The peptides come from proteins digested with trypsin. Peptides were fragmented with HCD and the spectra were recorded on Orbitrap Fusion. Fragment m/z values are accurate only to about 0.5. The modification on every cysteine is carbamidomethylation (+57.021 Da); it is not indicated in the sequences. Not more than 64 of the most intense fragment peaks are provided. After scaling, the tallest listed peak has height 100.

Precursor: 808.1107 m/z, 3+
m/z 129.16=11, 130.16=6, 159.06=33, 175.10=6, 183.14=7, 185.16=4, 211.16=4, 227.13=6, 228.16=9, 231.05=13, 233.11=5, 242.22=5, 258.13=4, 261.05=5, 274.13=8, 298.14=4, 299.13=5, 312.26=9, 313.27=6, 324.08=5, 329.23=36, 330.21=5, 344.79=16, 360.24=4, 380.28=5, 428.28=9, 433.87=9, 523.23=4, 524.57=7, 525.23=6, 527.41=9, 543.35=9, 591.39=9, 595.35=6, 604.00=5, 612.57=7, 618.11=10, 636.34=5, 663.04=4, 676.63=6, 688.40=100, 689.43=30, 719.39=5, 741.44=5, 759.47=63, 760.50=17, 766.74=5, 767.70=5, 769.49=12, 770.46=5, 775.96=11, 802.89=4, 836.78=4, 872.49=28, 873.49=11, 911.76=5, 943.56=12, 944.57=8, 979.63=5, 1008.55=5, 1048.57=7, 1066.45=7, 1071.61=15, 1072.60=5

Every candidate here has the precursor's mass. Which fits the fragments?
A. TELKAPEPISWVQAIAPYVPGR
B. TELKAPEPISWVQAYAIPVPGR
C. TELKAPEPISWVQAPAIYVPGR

A fits best. Matched b and y ions by option: 19 for A, 15 for B and 15 for C.

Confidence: confident
Peaks accounted for: 159.06 imm(W), 175.10 y(1), 231.05 b(2), 329.23 y(3), 344.79 y(6)(2+), 380.28 y(7)(2+), 428.28 y(4), 433.87 b(8)(2+), 543.35 b(5), 591.39 y(5), 618.11 b(11)-18(2+), 676.63 b(12)(2+), 688.40 y(6), 689.43 y(6) 13C, 759.47 y(7), 760.50 y(7) 13C, 769.49 b(7), 770.46 b(7) 13C, 775.96 b(14)(2+), 872.49 y(8), 873.49 y(8) 13C, 943.56 y(9), 944.57 y(9) 13C, 979.63 b(9), 1048.57 b(10)-18, 1066.45 b(10), 1071.61 y(10), 1072.60 y(10) 13C